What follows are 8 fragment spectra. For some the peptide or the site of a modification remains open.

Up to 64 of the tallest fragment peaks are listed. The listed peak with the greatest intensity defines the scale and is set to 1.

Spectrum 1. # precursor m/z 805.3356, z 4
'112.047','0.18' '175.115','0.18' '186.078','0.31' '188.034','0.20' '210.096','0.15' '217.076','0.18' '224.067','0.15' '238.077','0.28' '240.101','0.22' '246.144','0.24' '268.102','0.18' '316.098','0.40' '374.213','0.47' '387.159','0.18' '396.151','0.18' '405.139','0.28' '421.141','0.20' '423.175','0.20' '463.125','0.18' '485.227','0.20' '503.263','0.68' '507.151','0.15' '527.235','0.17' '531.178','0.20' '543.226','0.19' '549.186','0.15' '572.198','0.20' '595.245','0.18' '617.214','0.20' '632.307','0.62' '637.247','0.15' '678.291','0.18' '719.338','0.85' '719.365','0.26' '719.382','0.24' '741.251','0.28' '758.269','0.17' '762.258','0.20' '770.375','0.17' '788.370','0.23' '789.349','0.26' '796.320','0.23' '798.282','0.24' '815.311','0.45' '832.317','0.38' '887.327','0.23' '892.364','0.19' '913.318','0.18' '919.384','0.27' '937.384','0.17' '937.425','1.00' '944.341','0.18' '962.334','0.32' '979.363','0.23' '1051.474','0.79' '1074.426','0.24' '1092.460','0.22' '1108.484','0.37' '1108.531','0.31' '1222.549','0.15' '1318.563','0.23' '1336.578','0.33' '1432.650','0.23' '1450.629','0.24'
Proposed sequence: NASNDGSEGM[Oxidation]LGAGTGM[Oxidation]DANGGNGNMSSEEQAR (0.90)
Source protein: Peptidoglycan-associated lipoprotein (pal, P0A913)
Taxon: Escherichia coli
Residues the ladder does not order: N1-G9, L11-G16, M17-A19, G21-N23, G24-N25, M26-S27, Q31-R33
Peaks accounted for: [(374.213, "y3"), (421.141, "int SEGM[Oxidation]"), (503.263, "y4"), (632.307, "y5"), (719.338, "y6"), (758.269, "b8-NH3"), (788.370, "y7-H2O"), (789.349, "y7-NH3"), (832.317, "b9"), (892.364, "y17²⁺"), (937.425, "y8"), (962.334, "b10-NH3"), (979.363, "b10"), (1074.426, "b11-H2O"), (1108.484, "y10"), (1318.563, "y13-H2O"), (1336.578, "y13"), (1450.629, "y14")]

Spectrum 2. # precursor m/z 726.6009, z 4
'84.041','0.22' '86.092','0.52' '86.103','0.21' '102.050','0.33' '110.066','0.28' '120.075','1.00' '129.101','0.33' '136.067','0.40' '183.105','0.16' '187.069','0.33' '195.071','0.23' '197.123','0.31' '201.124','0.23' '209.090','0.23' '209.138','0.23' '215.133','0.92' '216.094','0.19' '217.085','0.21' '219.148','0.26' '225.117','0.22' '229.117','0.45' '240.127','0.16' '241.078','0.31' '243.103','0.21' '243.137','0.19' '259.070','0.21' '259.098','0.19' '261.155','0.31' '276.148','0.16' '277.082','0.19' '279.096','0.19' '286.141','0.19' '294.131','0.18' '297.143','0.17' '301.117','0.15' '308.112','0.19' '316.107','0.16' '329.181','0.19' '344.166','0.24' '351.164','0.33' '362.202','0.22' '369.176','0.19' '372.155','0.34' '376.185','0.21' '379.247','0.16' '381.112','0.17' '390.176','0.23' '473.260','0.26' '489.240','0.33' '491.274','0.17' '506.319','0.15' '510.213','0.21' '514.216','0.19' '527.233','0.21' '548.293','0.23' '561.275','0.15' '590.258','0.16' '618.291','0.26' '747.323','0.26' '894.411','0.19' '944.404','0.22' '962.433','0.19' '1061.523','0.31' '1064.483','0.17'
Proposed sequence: EM[Oxidation]ILSYLNQGDFIGELGLFEEGQER (0.90)
Source protein: cAMP-activated global transcriptional regulator CRP (crp, P0ACK0)
Taxon: Escherichia coli
Residues the ladder does not order: E1-M2, L4-L16, G17-L18, G22-R25
Peaks accounted for: [(259.070, "b2-H2O"), (277.082, "b2"), (372.155, "b3-H2O"), (390.176, "b3"), (489.240, "y4"), (618.291, "y5"), (747.323, "y6"), (894.411, "y7"), (1064.483, "y9")]

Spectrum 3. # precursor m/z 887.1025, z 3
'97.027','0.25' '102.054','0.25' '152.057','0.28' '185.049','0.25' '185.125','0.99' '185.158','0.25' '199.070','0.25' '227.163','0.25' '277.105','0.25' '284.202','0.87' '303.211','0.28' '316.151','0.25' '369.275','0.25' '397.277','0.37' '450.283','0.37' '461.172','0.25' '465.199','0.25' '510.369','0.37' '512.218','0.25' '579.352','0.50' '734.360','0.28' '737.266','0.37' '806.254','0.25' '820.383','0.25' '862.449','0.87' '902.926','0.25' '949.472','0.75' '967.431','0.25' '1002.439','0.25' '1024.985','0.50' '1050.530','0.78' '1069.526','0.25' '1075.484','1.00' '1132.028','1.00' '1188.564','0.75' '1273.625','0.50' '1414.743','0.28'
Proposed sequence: IAVLITDEFEDSEFTSPADEFRK (0.90)
Source protein: Protein/nucleic acid deglycase 2 (yhbO, P45470)
Taxon: Escherichia coli
Residues the ladder does not order: A2-V3, T6-D7, F9-F14, P17-E20, R22-K23
Peaks accounted for: [(284.202, "b3"), (303.211, "y2"), (397.277, "b4"), (450.283, "y3"), (465.199, "int SEFT"), (510.369, "b5"), (820.383, "y14-H2O²⁺"), (862.449, "y7"), (902.926, "y15²⁺"), (949.472, "y8"), (967.431, "y16²⁺"), (1050.530, "y9"), (1075.484, "y18²⁺"), (1132.028, "y19²⁺"), (1188.564, "y20²⁺"), (1273.625, "y22²⁺")]

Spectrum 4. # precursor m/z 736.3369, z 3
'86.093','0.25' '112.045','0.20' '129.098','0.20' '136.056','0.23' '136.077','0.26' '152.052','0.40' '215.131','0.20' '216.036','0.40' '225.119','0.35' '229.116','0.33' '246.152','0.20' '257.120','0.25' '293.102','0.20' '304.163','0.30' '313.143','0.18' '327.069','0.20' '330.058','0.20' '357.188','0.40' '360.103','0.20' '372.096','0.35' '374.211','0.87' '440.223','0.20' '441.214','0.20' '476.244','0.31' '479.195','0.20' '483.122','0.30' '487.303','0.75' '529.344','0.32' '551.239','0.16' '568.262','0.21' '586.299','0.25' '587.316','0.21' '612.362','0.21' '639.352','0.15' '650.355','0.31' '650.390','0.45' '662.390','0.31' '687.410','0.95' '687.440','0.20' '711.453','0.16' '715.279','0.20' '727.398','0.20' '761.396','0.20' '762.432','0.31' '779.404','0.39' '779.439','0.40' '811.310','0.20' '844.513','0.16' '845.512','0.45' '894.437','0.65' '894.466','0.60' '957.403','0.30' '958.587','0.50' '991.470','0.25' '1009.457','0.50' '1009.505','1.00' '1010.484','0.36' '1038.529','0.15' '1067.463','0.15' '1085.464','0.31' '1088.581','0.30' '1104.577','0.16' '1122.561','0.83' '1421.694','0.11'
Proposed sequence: ELS[Phospho]QQYQQLDDEYLQAR (0.70) or ELSQQY[Phospho]QQLDDEYLQAR (0.25)
The site of the modification is ambiguous.
Source protein: PEP-dependent dihydroxyacetone kinase, phosphoryl donor subunit DhaM (dhaM, P37349)
Taxon: Escherichia coli
Peaks accounted for under the best match: [(136.077, "Y immonium"), (246.152, "y2"), (357.188, "y3-NH3"), (360.103, "int DDE"), (374.211, "y3"), (440.223, "b4-H3PO4"), (487.303, "y4"), (568.262, "b5-H3PO4"), (650.355, "y5"), (761.396, "y6-H2O"), (779.404, "y6"), (811.310, "b6-H2O"), (894.437, "y7"), (1009.457, "y8"), (1122.561, "y9")]

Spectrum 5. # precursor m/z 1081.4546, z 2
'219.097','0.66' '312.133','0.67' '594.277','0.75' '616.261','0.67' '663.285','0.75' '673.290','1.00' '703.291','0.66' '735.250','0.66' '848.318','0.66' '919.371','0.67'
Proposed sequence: EGRSQDLAS[Phospho]QAEESFVEAE (0.30) or EGRSQDLASQAEES[Phospho]FVEAE (0.15) or EGRS[Phospho]QDLASQAEESFVEAE (0.10)
The site of the modification is ambiguous.
Peaks accounted for under the best match: [(219.097, "y2"), (594.277, "y5"), (673.290, "b6")]

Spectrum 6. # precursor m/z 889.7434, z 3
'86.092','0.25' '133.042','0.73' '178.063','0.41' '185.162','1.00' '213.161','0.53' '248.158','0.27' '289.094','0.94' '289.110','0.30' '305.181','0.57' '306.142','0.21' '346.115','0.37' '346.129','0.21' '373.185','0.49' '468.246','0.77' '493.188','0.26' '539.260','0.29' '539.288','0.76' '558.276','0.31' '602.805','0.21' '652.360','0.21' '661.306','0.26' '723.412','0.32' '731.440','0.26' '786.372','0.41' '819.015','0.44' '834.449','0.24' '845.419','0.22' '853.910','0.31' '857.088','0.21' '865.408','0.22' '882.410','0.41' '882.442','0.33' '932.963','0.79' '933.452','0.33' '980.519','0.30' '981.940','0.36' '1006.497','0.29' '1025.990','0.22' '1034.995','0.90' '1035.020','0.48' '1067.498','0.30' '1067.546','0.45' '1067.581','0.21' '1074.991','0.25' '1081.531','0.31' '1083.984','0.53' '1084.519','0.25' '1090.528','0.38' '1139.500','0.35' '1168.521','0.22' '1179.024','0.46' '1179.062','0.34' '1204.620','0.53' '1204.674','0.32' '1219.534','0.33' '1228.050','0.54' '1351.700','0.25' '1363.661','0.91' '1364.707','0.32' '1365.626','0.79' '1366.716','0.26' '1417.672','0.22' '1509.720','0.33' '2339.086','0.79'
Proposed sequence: VIC[Carbamidomethyl]QGFTGS[Phospho]QGTFHSEQAIAYGTK (0.85) or VIC[Carbamidomethyl]QGFT[Phospho]GSQGTFHSEQAIAYGTK (0.10) or VIC[Carbamidomethyl]QGFTGSQGT[Phospho]FHSEQAIAYGTK (0.05)
The site of the modification is ambiguous.
Source protein: Succinate--CoA ligase [ADP-forming] subunit alpha (sucD, P0AGF1)
Taxon: Escherichia coli
Residues the ladder does not order: V1-I2, T7-Q10, G11-F13, E16-Q17, T23-K24
Peaks accounted for under the best match: [(133.042, "C(cam) immonium"), (185.162, "a2"), (213.161, "b2"), (248.158, "y2"), (305.181, "y3"), (373.185, "b3"), (468.246, "y4"), (493.188, "int C[Carbamidomethyl]QGF"), (539.288, "y5"), (558.276, "b5"), (602.805, "y11²⁺"), (652.360, "y6"), (723.412, "y7"), (834.449, "y8-NH3"), (845.419, "b8-H2O"), (853.910, "y16-H3PO4²⁺"), (857.088, "precursor-H3PO4³⁺"), (882.410, "y17-H3PO4²⁺"), (932.963, "y18-H3PO4²⁺"), (980.519, "y9"), (981.940, "y18²⁺"), (1006.497, "y19-H3PO4²⁺"), (1034.995, "y20-H3PO4²⁺"), (1067.546, "y10"), (1074.991, "y20-H2O²⁺"), (1083.984, "y20²⁺"), (1139.500, "y21-NH3²⁺"), (1179.024, "y22-H3PO4²⁺"), (1204.620, "y11"), (1219.534, "y22-NH3²⁺"), (1228.050, "y22²⁺"), (1365.626, "b13-H3PO4"), (1509.720, "y14")]

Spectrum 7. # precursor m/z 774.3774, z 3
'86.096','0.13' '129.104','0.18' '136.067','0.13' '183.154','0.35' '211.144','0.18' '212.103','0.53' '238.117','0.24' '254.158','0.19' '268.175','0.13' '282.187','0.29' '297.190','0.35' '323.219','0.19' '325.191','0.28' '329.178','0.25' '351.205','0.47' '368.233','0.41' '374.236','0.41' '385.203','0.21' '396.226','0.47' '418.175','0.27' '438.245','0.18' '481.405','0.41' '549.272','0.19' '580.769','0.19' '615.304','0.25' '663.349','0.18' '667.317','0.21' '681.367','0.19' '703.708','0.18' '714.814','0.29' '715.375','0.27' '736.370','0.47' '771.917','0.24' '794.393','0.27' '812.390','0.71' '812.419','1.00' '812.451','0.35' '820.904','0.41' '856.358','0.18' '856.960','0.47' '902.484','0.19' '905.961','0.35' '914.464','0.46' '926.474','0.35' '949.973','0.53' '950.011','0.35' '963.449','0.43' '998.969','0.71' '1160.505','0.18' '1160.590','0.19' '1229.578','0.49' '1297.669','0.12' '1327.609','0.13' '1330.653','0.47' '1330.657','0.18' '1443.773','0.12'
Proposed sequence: GGPLADGIVITPS[Phospho]HNPPEDGGIK (0.98)
Source protein: Phosphoglucomutase (pgm, P36938)
Taxon: Escherichia coli
Residues the ladder does not order: D6-I8, V9-I10, T11-H14, P17-D19, G20-K23
Peaks accounted for: [(86.096, "L/I immonium"), (129.104, "y1-H2O"), (211.144, "int PL"), (212.103, "b3"), (325.191, "b4"), (368.233, "a5"), (374.236, "y4"), (396.226, "b5"), (615.304, "y12-H3PO4²⁺"), (663.349, "b8-H2O"), (681.367, "b8"), (714.814, "y13²⁺"), (715.375, "y7"), (736.370, "y21³⁺"), (794.393, "y8-H2O"), (812.390, "y15-NH3²⁺"), (812.419, "y8"), (856.960, "y17-H3PO4²⁺"), (914.464, "y18-H3PO4²⁺"), (926.474, "y9"), (949.973, "y19-H3PO4²⁺"), (963.449, "y18²⁺"), (998.969, "y19²⁺"), (1229.578, "y12-H3PO4"), (1297.669, "b14-H3PO4"), (1330.653, "y13-H3PO4")]

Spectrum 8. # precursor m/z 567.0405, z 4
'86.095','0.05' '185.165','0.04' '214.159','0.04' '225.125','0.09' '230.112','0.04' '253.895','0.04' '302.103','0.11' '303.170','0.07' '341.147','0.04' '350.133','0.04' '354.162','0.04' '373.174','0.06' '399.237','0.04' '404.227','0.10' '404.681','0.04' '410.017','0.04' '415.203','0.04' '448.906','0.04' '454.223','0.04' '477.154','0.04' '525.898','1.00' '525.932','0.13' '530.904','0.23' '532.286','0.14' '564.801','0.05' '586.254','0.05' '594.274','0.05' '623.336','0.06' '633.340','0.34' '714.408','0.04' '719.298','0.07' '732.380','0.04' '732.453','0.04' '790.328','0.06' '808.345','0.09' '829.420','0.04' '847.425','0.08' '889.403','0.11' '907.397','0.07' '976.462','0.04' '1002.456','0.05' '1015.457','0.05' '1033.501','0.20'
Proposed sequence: EIESYDAVLVLGEDVTQTGAR (0.90)
Source protein: NADH-quinone oxidoreductase subunit G (nuoG, Q8XCX2)
Taxon: Escherichia coli
Residues the ladder does not order: E1-A7, V10-L11, D14-V15, T18-R21
Peaks accounted for: [(86.095, "L/I immonium"), (225.125, "b2-H2O"), (230.112, "int TGA"), (350.133, "int YDA"), (354.162, "b3-H2O"), (404.227, "y4"), (532.286, "y5"), (623.336, "y12²⁺"), (633.340, "y6"), (719.298, "b6-H2O"), (790.328, "b7-H2O"), (808.345, "b7"), (829.420, "y8-H2O"), (847.425, "y8"), (889.403, "b8-H2O"), (907.397, "b8"), (976.462, "y9"), (1033.501, "y10")]

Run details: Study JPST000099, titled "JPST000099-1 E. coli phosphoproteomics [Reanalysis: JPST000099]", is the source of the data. The sample material stems from Escherichia coli. The protein sample was treated with trypsin for digestion. Data acquired on TripleTOF 5600.